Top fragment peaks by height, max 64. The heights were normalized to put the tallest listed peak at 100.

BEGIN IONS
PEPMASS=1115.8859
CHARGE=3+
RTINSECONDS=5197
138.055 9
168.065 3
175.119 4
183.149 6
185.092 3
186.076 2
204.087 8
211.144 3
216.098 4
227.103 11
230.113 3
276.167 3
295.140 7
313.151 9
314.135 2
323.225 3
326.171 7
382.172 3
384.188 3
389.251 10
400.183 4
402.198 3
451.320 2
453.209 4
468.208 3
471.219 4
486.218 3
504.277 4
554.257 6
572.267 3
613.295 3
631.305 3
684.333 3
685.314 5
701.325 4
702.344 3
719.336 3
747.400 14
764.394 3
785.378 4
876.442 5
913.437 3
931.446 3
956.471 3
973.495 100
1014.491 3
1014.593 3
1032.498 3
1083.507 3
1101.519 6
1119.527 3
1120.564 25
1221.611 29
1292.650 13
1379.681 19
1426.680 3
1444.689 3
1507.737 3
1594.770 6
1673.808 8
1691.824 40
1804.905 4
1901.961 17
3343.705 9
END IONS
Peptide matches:
1. QSSVTQATQTSPEVPLPSQSATFPEGSVDITR (prob. 99%)
Formula: C142H229N39O54
Calculated mass: 3344.6372 Da
Matched intensity: 86%
Taxon: Rattus norvegicus
Neutral mass: 3344.636 Da
Order taken from the database: Q1-S2, S3-V4, T5-Q6, T8-Q9, P12-V14, G26-V28
Fragment ions: y1 (175.12); int. PL-CO (183.15); int. SP (185.09); int. PL (211.14); b2 (216.10); int. PE (227.10); int. TQ (230.11); y2 (276.17); int. PSQ-H2O (295.14); int. PSQ (313.15); int. SPE (314.14); int. PEV (326.17); b4-H2O (384.19); y3 (389.25); int. PSQS (400.18); b4 (402.20); int. PSQSA (471.22); b5-NH3 (486.22); y4 (504.28); int. PSQSAT (572.27); b6-H2O (613.30); b6 (631.31); b7-H2O (684.33); b7-NH3 (685.31); b7 (702.34); y7 (747.40); b8-H2O (785.38); y8 (876.44); b9-H2O (913.44); b9 (931.45); y9-NH3 (956.47); y9 (973.50); b10-H2O (1014.49); b10 (1032.50); b11-H2O (1101.52); b11 (1119.53); y10 (1120.56); y11 (1221.61); y12 (1292.65); y13 (1379.68); b14-H2O (1426.68); b14 (1444.69); y14 (1507.74); y15 (1594.77); y16-H2O (1673.81); y16 (1691.82); y17 (1804.91); y18 (1901.96)

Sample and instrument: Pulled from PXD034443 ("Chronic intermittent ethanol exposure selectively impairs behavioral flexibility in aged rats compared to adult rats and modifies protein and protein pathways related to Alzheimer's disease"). The sample derives from Rattus norvegicus. Recorded for this sample: material: hippocampus; time: young adult (8 weeks old at start); tmt mix: ethanol gavage and water gavage rats; fraction: 9. Digestion was done with trypsin. The peptides were measured on Q Exactive HF.